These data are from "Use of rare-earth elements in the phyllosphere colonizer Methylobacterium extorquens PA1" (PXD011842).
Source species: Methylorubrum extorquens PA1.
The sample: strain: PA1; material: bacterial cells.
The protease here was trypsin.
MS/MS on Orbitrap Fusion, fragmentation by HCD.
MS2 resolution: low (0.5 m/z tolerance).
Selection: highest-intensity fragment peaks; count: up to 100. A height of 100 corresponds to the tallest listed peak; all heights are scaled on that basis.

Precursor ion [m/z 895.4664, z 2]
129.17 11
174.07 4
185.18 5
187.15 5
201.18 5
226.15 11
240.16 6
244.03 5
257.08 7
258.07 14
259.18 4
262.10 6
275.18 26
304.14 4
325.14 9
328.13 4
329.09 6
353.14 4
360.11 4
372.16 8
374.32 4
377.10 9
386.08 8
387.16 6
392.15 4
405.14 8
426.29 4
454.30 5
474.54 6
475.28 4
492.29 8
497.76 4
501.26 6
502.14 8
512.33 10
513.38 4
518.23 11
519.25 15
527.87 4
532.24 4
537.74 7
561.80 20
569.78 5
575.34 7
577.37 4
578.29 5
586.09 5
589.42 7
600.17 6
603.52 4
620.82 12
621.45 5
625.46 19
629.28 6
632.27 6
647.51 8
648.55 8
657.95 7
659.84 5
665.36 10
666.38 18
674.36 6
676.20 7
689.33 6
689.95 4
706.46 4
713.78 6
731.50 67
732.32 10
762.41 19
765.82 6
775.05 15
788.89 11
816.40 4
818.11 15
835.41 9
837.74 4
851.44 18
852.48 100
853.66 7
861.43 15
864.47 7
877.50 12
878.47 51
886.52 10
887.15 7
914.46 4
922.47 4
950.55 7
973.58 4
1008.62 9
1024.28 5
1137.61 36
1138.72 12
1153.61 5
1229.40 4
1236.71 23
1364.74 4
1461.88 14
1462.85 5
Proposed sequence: AGLSPQVEFVHLSSYR, 0.99
PTMs: none
Elemental formula: C81H124N22O24
Calculated monoisotopic mass: 1788.9159 Da
Bonds covered: 10 of 15
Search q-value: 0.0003
From protein: Hypoxanthine phosphoribosyltransferase (hpt, A0A2N9AQD2)
Observed mass: 1788.918 Da
Interpreted peaks: {"b2": 129.17, "b5": 426.29, "y4": 512.33, "y4 isotope": 513.38, "y5 or a7": 625.46, "y12(2+)": 731.50, "y6": 762.41, "y13(2+)": 775.05, "y7": 861.43, "prec-H2O(2+)": 886.52, "y8": 1008.62, "y9": 1137.61, "y9 isotope": 1138.72, "y10": 1236.71, "y11": 1364.74, "y12": 1461.88, "y12 isotope": 1462.85}